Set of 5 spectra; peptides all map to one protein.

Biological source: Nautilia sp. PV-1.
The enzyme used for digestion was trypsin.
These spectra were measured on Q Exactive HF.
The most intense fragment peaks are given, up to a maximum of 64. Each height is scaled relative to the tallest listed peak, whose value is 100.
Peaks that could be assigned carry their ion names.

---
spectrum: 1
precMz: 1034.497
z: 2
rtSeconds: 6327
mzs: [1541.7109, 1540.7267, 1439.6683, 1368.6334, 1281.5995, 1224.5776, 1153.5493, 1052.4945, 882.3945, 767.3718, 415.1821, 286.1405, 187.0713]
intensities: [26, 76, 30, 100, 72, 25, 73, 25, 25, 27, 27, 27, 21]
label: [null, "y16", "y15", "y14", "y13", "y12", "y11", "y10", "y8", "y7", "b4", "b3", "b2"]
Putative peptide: GEVELTASGATAVDTGEFTGR [99%]

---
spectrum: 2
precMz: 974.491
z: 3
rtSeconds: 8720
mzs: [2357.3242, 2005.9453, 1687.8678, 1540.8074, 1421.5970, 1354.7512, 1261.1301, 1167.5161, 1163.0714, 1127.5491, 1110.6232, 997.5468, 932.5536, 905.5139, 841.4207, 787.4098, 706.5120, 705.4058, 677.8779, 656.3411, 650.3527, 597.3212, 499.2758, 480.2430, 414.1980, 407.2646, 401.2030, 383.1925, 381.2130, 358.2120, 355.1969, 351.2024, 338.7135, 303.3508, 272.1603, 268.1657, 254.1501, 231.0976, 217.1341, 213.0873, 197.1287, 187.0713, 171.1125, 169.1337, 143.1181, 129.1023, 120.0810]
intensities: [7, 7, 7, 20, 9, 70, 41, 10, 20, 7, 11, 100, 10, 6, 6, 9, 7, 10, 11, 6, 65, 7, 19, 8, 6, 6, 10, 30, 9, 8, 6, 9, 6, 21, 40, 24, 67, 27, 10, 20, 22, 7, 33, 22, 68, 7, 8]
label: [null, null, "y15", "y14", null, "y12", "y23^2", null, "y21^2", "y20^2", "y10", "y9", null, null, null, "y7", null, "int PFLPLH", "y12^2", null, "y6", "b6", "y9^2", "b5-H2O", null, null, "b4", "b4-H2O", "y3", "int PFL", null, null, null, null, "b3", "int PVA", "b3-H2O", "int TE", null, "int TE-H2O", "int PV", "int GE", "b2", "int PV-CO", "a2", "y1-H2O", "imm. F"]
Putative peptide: GITEPVATFSAC(cam)FGEPFLPLHPTAYAK [99%]

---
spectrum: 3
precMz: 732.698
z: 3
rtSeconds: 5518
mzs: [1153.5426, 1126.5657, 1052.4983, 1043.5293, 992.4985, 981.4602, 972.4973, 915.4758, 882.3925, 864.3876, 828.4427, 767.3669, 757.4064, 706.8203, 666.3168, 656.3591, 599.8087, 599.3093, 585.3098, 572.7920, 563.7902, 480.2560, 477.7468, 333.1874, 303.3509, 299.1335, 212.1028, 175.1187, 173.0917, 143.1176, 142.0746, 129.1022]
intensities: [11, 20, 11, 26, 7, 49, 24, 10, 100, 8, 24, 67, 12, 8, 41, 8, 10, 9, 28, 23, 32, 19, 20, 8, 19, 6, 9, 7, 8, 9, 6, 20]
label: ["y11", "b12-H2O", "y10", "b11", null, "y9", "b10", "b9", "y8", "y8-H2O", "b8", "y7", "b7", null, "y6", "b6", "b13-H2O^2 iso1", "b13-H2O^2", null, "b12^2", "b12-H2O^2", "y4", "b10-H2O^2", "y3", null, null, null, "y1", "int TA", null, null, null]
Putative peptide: KGEVELTASGATAVDTGEFTGR [99%]

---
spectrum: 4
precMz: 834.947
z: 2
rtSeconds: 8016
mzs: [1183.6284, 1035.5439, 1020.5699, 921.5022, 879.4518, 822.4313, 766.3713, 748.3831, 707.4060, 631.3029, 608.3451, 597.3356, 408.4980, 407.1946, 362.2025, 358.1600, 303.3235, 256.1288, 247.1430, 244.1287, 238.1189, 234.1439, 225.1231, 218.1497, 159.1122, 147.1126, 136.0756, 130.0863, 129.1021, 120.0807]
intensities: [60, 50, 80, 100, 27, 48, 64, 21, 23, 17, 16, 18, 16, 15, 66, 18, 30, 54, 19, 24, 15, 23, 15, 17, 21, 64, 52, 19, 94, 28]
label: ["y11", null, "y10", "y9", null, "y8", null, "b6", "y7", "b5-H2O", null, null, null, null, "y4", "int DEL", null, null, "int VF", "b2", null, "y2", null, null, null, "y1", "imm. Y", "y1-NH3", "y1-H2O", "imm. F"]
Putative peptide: KDELYVVDVFVGASK [99%]

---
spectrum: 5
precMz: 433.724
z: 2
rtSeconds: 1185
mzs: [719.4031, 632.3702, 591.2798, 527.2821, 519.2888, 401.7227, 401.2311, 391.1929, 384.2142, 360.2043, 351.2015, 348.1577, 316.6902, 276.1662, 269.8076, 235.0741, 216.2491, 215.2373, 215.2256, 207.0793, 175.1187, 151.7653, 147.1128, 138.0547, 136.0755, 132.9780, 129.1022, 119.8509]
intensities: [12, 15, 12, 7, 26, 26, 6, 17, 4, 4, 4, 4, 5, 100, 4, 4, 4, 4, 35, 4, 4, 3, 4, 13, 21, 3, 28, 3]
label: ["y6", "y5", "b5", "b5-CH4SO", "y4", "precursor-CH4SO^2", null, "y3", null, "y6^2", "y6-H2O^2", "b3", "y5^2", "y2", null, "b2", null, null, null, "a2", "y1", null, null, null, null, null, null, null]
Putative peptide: M(ox)SIKDTR [99%]

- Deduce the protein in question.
  Phosphoenolpyruvate carboxykinase (ATP) (pckA, B9L7B9, Nautilia profundicola).

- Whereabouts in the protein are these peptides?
  KGEVELTASGATAVDTGEFTGR (31-52), GEVELTASGATAVDTGEFTGR (32-52), KDELYVVDVFVGASK (97-111), GITEPVATFSACFGEPFLPLHPTAYAK (378-404), MSIKDTR (435-441).

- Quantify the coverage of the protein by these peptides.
  14% (71 of 525 residues).